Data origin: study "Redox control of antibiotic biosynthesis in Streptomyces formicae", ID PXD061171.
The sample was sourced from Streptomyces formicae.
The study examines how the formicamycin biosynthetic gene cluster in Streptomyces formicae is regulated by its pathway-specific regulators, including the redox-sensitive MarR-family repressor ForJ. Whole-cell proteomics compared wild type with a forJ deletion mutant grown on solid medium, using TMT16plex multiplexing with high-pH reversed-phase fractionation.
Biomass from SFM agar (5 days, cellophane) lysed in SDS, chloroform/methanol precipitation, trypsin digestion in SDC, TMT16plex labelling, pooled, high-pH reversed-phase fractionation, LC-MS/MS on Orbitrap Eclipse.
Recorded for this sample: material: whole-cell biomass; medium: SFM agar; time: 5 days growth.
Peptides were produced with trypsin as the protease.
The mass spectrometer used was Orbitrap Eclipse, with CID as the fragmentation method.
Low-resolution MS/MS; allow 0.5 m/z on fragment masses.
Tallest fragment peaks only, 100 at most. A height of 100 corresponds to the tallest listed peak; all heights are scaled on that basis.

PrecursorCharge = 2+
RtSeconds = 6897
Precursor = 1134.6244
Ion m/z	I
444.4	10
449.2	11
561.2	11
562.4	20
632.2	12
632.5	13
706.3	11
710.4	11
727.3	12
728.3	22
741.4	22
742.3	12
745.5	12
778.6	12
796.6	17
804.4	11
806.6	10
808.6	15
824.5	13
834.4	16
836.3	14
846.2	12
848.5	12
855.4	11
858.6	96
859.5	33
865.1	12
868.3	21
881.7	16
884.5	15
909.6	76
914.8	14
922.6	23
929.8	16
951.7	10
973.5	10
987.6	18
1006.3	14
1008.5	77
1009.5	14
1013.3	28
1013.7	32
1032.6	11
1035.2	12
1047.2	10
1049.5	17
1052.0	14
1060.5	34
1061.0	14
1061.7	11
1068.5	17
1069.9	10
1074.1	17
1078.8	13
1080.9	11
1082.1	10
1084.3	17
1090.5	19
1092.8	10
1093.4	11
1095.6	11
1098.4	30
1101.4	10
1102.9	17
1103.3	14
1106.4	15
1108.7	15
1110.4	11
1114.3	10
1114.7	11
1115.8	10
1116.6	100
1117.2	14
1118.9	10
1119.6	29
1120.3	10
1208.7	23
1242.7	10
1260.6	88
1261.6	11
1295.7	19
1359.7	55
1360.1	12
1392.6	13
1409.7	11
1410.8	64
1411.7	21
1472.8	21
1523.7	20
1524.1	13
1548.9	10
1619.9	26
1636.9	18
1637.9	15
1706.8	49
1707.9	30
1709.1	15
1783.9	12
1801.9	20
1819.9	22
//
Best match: [TMTpro]-GSLSFLVEASDLLAGTLDR (prob. 0.99)
Calculated mass: 2267.2334 Da
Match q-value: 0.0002
Observed mass: 2267.234 Da
Order not shown by the fragments: G1-S2, E8-A9, G15-R19
Assignments:
- 858.6: y8
- 1260.6: y12
- 1008.5: b7
- 909.6: b6
- 1410.8: b11
- 1359.7: y13
- 1706.8: y16
- 1060.5: y10
- 859.5: y8 M+1
- 1119.6: b8-18
- 1619.9: y15
- 1208.7: b9
- 1819.9: y17
- 1472.8: y14
- 1411.7: b11 M+1
- 1523.7: b12
- 562.4: b3
- 1295.7: b10
- 1636.9: b13
- 796.6: b5
- 1637.9: b13 M+1
- 1009.5: b7 M+1
- 632.2: y6
- 745.5: y7
- 1261.6: y12 M+1
- 561.2: y5
- 449.2: b2
- 1242.7: y12-18
- 973.5: y9